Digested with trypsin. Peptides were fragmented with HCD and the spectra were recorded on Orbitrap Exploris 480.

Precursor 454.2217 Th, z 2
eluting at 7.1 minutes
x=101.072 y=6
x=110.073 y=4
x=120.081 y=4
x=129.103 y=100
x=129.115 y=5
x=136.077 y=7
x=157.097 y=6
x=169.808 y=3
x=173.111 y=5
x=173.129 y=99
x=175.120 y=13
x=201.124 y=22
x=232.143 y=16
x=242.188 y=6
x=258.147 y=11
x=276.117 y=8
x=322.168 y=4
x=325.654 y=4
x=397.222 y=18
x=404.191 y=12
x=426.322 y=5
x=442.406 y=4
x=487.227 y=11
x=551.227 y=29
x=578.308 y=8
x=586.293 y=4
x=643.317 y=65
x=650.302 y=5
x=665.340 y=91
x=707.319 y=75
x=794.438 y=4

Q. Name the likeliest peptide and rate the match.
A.
- TVGVM(+15.99)GDGR (prob. 99%)

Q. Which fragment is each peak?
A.
| m/z | ion |
|---|---|
| 129.103 | VG-CO internal |
| 129.115 | imm. R |
| 157.097 | VG internal |
| 173.129 | a2 |
| 175.120 | y1 |
| 201.124 | b2 |
| 232.143 | y2 |
| 258.147 | b3 |
| 276.117 | y5++ |
| 325.654 | y6++ |
| 404.191 | y4 |
| 487.227 | y5-CH4SO |
| 551.227 | y5 |
| 643.317 | y7-CH4SO |
| 650.302 | y6 |
| 707.319 | y7 |

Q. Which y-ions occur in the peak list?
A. y1, y2, y4, y5, y6 and y7.